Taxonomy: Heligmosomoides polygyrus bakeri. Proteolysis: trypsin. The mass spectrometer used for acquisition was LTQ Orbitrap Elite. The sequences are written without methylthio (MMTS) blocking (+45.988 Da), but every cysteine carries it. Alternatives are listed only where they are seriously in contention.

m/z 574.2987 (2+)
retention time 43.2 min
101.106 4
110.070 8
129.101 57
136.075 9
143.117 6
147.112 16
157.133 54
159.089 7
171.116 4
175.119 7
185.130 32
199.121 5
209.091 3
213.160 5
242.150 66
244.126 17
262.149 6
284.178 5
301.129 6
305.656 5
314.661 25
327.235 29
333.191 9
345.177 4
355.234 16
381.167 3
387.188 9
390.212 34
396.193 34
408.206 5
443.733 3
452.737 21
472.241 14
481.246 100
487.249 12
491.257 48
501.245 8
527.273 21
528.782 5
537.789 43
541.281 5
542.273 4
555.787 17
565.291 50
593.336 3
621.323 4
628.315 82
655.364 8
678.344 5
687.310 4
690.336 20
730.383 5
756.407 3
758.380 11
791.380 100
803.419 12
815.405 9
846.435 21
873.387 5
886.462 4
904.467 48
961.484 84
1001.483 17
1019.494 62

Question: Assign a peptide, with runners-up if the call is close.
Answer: KDTLYHGWK, secure, 99%

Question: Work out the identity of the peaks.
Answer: 147.112 (y1) | 333.191 (y2) | 390.212 (y3) | 527.273 (y4) | 690.336 (y5) | 803.419 (y6) | 904.467 (y7) | 452.737 (y7++) | 1019.494 (y8) | 244.126 (b2) | 345.177 (b3) | 621.323 (b5) | 758.380 (b6) | 815.405 (b7) | 408.206 (b7++) | 1001.483 (b8) | 501.245 (b8++) | 129.101 (y1-H2O) | 886.462 (y7-H2O) | 443.733 (y7-H2O++) | 101.106 (a1) | 730.383 (a6) | 565.291 (precursor-H2O++) | 381.167 (internal HGW) | 110.070 (imm. H) | 136.075 (imm. Y) | 159.089 (imm. W)